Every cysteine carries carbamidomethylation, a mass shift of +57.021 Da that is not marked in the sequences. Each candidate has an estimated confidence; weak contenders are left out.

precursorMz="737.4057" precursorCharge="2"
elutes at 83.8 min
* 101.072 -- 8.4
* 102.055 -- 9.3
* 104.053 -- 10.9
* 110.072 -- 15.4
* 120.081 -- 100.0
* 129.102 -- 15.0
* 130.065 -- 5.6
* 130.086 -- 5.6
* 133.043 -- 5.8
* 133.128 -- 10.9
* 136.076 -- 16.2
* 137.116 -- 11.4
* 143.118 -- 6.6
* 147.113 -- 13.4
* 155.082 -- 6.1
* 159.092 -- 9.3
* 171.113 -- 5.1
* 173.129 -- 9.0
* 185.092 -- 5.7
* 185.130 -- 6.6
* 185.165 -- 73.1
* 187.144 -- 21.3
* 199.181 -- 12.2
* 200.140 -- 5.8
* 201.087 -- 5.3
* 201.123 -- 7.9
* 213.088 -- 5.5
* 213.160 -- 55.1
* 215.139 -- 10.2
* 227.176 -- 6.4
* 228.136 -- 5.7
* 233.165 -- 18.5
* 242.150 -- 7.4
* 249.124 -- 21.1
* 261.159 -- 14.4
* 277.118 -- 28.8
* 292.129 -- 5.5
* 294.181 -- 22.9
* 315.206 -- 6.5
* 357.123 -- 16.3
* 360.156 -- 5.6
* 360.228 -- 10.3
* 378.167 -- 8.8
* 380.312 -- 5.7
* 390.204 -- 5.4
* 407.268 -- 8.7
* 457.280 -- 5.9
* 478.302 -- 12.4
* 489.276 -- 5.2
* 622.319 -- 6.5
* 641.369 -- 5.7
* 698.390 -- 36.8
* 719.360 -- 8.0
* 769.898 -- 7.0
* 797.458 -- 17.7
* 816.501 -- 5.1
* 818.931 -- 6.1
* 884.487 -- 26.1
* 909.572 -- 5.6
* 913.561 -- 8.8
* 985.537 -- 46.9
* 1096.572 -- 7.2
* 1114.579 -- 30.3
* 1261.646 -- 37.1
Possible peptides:
1) VLFETSVGYAIFK, almost certain, 99%
Chemical formula: C72H108N14O19
Precursor error: +3.6 ppm
Share of listed intensity explained: 71%
Organism: Homo sapiens
Measured neutral mass: 1472.797 Da
Order not fixed by the main ion series: V1-L2
Marked peaks:
120.081,immonium F
185.165,a2
213.160,b2
985.537,y9
1261.646,y11
698.390,y6
1114.579,y10
277.118,int(FE)
884.487,y8
294.181,y2
249.124,int(FE-28)
233.165,int(LF-28)
797.458,y7
136.076,immonium Y
129.102,y1-18
261.159,int(LF)
147.113,y1
478.302,y4
360.228,b3
102.055,immonium E
378.167,int(FET)
407.268,y3
1096.572,y10-18
185.130,int(AI)
622.319,y11-18^2+
641.369,y5
360.156,int(FET-18)
130.086,y1-17
292.129,int(GYA)
390.204,int(LFE)
489.276,b4

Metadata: The sample was prepared from Homo sapiens. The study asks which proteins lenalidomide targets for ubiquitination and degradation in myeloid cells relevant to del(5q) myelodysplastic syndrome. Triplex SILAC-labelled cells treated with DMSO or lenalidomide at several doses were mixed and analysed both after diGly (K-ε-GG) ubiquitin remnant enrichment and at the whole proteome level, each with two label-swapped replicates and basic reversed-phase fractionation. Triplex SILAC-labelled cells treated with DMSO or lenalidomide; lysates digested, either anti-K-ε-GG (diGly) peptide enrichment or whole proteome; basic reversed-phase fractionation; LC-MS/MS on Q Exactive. Recorded for this sample: extract: whole proteome; method: triplex SILAC (light/medium/heavy), basic reversed-phase fractionation, Q Exactive; silac mix: light DMSO, medium lenalidomide 1 uM, heavy lenalidomide 10 uM; fraction: 05. These are HCD spectra.